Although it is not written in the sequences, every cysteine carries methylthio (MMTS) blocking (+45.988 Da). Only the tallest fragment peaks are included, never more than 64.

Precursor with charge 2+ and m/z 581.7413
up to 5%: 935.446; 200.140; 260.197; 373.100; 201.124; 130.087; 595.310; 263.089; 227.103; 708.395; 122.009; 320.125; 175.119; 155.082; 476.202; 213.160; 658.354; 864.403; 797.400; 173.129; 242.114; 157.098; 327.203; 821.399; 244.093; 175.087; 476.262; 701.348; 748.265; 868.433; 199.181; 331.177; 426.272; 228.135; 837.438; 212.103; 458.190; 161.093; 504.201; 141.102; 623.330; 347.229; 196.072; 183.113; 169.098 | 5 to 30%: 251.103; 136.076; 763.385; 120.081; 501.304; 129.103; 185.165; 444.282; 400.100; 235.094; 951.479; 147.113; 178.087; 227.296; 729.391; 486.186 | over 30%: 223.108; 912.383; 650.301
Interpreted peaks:
129.10  y1-H2O
130.09  y1-NH3
136.08  immonium Y
147.11  y1
155.08  int GP
173.13  int SL-CO
183.11  int SL-H2O
201.12  int SL
223.11  a2
235.09  int CI-CO
242.11  int GPS
251.10  b2
260.20  y2
263.09  int CI
347.23  y3
400.10  b3
426.27  y4-H2O
444.28  y4
501.30  y5
650.30  y6
763.39  y7
912.38  y8
Hits:
- SYCICGPSLK (prob. 99%)
Modifications: only the fixed ones
Theoretical neutral mass: 1161.4691 Da
Bonds covered: 8 of 9
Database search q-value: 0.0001

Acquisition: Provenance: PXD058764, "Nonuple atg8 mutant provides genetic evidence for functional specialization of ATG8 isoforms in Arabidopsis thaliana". Species: Arabidopsis thaliana. Digested with trypsin. Instrument and fragmentation method: Orbitrap Exploris 480, HCD.